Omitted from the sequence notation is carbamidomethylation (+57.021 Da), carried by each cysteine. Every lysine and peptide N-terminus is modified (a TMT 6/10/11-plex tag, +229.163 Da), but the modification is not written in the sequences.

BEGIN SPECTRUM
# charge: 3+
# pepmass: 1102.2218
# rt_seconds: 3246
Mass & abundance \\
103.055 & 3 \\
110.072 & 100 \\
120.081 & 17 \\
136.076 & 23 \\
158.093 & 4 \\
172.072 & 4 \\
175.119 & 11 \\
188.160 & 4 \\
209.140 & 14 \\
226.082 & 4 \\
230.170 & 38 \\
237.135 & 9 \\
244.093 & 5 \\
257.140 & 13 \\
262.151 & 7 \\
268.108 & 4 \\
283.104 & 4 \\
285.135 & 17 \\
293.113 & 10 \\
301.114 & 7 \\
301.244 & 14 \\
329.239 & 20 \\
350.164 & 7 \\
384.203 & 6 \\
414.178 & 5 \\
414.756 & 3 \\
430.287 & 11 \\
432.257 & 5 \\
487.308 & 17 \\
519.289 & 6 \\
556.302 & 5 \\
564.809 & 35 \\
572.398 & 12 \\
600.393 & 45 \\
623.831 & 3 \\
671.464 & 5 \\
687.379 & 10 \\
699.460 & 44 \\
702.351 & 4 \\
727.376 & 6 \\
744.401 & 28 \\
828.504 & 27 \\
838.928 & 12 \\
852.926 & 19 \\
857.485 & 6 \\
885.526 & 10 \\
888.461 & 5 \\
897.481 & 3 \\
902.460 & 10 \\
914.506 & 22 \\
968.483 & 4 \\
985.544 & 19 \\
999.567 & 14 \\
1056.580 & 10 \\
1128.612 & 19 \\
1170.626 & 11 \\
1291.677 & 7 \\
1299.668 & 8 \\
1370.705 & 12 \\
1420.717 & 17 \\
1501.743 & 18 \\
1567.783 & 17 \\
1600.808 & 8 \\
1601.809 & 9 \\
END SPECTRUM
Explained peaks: 175.119 is y_1 +R | 262.151 is y_2 +S | 432.257 is y_4 +GI | 519.289 is y_5 +S | 687.379 is y_7 +PA | 744.401 is y_8 +G | 857.485 is y_9 +I | 914.506 is y_10 +G | 985.544 is y_11 +A | 1056.580 is y_12 +A | 1170.626 is y_13 +N | 1299.668 is y_14 +E | 1370.705 is y_15 +A | 1501.743 is y_16 +M | 1600.808 is y_17 +V | 329.239 is b_1 +V | 430.287 is b_2 +T | 487.308 is b_3 +G | 600.393 is b_4 +L | 699.460 is b_5 +V | 828.504 is b_6 +E | 885.526 is b_7 +G | 999.567 is b_8 +N | 1128.612 is b_9 +E | 1291.677 is b_10 +Y | 1420.717 is b_11 +E | 1567.783 is b_12 +F | 852.926 is b_13^2+ +H | 902.460 is b_14^2+ +V | 158.093 is y_1-NH3 | 727.376 is y_8-NH3 | 897.481 is y_10-NH3 | 301.244 is a_1 | 572.398 is a_4 | 671.464 is a_5 | 172.072 is internal-GN | 209.140 is internal-HV-CO | 226.082 is internal-NE-H2O | 237.135 is internal-HV | 244.093 is internal-NE | 257.140 is internal-FH-CO | 283.104 is internal-EGN-H2O | 285.135 is internal-FH | 293.113 is internal-EY | 301.114 is internal-EGN | 384.203 is internal-FHV | 414.178 is internal-EFH | 110.072 is immonium H | 120.081 is immonium F | 136.076 is immonium Y | 230.170 is intact tag | 1601.809 is y_17 M+1
Best match: VTGLVEGNEYEFHVMAENAAGIGPASGISR
Certainty: secure
Close rivals: none found
PTMs: only the fixed ones; Calculated mass: 3303.6397 Da; Error: +1.2 ppm; Cleavages seen: 27 of 29; From protein: Titin (Ttn, A2ASS6); Neutral mass: 3303.644 Da; Order taken from the database: P24-A25, G27-I28

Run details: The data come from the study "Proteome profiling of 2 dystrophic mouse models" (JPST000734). In terms of species, the sample is from Mus musculus. Sample conditions: strain: C57BL/6 background; material: tibialis anterior muscle; health: mixed: healthy and Duchenne muscular dystrophy models; time: 80 weeks of age; multiplexed genotypes: wild type, mdx, mdx52 (3 mice each); fraction: IEF fraction 48. The proteins had been digested by trypsin. The spectra come from Q Exactive, and fragmentation was by HCD.